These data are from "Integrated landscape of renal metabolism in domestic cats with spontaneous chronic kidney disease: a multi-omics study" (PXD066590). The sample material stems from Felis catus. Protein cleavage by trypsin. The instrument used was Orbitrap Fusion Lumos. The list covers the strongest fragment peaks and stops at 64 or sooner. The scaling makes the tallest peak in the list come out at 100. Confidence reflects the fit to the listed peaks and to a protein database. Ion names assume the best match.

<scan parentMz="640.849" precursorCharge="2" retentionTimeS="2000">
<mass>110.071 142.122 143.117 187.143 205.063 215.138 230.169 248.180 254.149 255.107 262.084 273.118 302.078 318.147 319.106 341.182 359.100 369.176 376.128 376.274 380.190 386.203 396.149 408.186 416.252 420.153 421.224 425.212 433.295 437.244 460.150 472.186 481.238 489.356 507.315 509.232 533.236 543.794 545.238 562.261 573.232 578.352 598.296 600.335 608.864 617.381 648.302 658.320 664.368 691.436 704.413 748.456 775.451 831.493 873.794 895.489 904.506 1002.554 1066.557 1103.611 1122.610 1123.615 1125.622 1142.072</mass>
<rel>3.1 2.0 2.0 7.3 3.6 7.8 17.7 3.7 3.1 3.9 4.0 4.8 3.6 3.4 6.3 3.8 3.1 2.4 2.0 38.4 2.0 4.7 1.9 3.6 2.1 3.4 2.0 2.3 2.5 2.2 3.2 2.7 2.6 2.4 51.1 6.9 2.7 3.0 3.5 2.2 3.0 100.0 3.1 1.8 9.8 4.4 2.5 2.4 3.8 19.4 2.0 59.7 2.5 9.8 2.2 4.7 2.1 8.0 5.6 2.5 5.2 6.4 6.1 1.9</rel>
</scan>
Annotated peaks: 376.274 is y1, 507.315 is y2, 578.352 is y3, 691.436 is y4, 748.456 is y5, 895.489 is y6, 1066.557 is y8, 215.138 is b2, 386.203 is b4, 533.236 is b5, 831.493 is y6-64, 1002.554 is y8-64, 1103.611 is y9-64, 254.149 is b3-18, 369.176 is b4-17, 573.232 is b6-17, 187.143 is a2, 205.063 is int. M[+15.9949]G, 255.107 is int. TGN-18, 262.084 is int. NM[+15.9949], 273.118 is int. TGN, 318.147 is int. M[+15.9949]GL, 319.106 is int. GNM[+15.9949], 376.128 is int. GNM[+15.9949]G, 420.153 is int. TGNM[+15.9949], 230.169 is intact tag
Leading candidate: ITGNM[+15.9949]GLAMK[+229.1629] (confident, 99%)
Modified residues: oxidation on M5 and a TMT 6/10/11-plex tag on K10
Explained intensity: 76%
Organism: Felis catus
Observed mass: 1279.683 Da